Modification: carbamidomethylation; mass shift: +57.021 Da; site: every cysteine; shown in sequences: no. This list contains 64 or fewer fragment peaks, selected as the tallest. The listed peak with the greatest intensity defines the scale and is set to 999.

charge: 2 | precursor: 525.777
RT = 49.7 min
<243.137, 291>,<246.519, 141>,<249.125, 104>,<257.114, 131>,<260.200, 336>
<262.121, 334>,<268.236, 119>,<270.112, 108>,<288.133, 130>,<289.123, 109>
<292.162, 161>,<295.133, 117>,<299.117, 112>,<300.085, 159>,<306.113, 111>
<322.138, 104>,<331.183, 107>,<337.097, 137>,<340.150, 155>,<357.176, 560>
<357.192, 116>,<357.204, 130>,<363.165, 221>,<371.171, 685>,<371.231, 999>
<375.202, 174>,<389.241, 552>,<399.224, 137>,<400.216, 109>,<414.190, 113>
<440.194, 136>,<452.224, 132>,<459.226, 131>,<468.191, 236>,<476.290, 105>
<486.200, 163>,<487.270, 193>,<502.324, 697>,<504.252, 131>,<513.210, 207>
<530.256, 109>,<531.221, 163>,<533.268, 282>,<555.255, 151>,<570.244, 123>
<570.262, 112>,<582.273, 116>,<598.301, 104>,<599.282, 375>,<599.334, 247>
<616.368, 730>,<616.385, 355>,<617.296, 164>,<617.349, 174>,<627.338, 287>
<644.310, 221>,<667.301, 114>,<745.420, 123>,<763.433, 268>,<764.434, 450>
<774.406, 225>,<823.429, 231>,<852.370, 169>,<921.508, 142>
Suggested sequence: EGTFNIEIK
How sure: 99%
Modified residues: none
Cleavages seen: 6 of 8
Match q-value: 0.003
Observed mass: 1049.539 Da
Order not shown by the fragments: G2-T3, I8-K9
Assignments:
mz,ion
260.200,y2
389.241,y3
502.324,y4
616.368,y5
763.433,y6
921.508,y8
371.231,y3-H2O
745.420,y6-H2O
270.112,b3-H2O
531.221,b5-H2O
644.310,b6-H2O
357.176,internal NIE
363.165,internal TFN
375.202,internal FNI

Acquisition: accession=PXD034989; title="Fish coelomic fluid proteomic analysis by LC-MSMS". Peptides were generated by digestion with trypsin. What were the spectra measured on? timsTOF Pro.